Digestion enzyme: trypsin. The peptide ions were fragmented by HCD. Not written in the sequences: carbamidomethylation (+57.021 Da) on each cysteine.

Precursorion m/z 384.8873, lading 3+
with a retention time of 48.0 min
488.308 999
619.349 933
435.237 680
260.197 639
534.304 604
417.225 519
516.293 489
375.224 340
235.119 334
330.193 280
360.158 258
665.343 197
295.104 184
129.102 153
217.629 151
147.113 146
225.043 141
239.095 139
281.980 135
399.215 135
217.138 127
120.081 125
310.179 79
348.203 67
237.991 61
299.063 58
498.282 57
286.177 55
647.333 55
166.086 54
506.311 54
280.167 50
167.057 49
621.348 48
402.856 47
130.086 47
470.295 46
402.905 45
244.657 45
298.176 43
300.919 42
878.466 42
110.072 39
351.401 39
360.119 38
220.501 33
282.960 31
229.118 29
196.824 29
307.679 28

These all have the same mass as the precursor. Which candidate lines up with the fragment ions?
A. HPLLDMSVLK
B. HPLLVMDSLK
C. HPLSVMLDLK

The answer is C.

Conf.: 99%
Ion assignments: {"immonium H": 110.072, "y1-H2O": 129.102, "y1-NH3": 130.086, "y1": 147.113, "internal-LD": 229.118, "b2": 235.119, "y4²⁺": 244.657, "y2": 260.197, "internal-PLS-H2O": 280.167, "internal-PLS": 298.176, "y5²⁺": 310.179, "b3-H2O": 330.193, "b3": 348.203, "internal-MLD": 360.158, "y3": 375.224, "b4-H2O": 417.225, "b4": 435.237, "y4-H2O": 470.295, "y4": 488.308, "a5": 506.311, "b5-H2O": 516.293, "b5": 534.304, "y5": 619.349, "b6-H2O": 647.333, "b6": 665.343}